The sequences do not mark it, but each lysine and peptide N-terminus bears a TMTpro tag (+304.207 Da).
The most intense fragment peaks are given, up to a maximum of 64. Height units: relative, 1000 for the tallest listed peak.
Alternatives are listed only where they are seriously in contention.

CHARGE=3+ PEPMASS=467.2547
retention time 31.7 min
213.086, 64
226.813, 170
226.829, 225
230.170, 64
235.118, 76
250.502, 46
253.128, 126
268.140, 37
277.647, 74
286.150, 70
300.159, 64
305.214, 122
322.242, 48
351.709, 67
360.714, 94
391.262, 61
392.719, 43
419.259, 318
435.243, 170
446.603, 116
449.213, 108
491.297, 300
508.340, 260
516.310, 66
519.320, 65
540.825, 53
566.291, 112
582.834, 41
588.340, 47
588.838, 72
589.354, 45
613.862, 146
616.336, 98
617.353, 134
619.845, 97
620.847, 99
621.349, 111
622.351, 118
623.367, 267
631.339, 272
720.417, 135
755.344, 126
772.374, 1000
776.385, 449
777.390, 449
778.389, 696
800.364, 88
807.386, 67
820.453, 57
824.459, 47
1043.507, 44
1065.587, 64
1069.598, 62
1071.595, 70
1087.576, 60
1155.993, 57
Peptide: NM(ox)NPDGK 0.99
Molecular formula: C46[13C]14H100N12[15N]4O19S | Calculated mass: 1398.7422 Da | Mass error: +0.0 ppm | Bonds covered: 5 of 6 | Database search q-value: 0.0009 | Measured neutral mass: 1398.742 Da | Order not shown by the fragments: G6-K7
Interpreted peaks: b4 777.390; b1 419.259; y3 623.367; y2 508.340; y4 720.417; tag ion 305.214; b2 566.291; b3-CH4SO 616.336; y4++ 360.714; y4-H2O++ 351.709; a1 391.262

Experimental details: The peptides result from digestion with trypsin. Measured on Orbitrap Fusion Lumos.